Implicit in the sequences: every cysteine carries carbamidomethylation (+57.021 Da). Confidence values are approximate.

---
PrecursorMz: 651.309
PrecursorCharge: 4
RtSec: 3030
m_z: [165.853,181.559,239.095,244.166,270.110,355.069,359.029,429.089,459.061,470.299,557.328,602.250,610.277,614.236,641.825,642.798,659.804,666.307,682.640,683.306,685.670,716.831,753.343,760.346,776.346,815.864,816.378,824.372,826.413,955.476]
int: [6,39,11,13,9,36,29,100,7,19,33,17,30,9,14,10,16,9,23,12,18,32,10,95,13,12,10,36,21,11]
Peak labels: 244.166 y2, 270.110 int. PGD, 470.299 b4, 557.328 b5, 610.277 y10 2+, 642.798 b12 2+, 659.804 y11 2+, 682.640 y18 3+, 716.831 y12 2+, 760.346 y13 2+, 815.864 y14-NH3 2+, 824.372 y14 2+, 955.476 b9
Candidates, best first:
1. KLEVSPGDEQSNVETREESDEPK (confidence 90%)
Modifications: none
Formula: C106H172N30O46
Monoisotopic mass: 2601.2042 Da
Backbone bonds with an ion: 8 of 22
From protein: Guanine nucleotide-binding protein-like 3 (Gnl3, Q8CI11)
Protein's organism: Mus musculus
Residues whose order the peaks leave open: K1-V4, P6-E9, E14-E21, P22-K23

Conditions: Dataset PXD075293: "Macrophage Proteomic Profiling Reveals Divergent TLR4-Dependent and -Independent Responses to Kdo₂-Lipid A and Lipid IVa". The sample material stems from Mus musculus. Sample details: strain: immortalized bone-marrow-derived macrophages (iBMDM); material: cells; genotype: AOAH knockout; treatment: Pam3CSK4 priming then transfected Kdo2-lipid A (double stimulation); time: 6 h priming then 24 h transfection. Proteins were cut into peptides with trypsin. Peptides were fragmented with HCD and the spectra were recorded on LTQ Orbitrap Elite.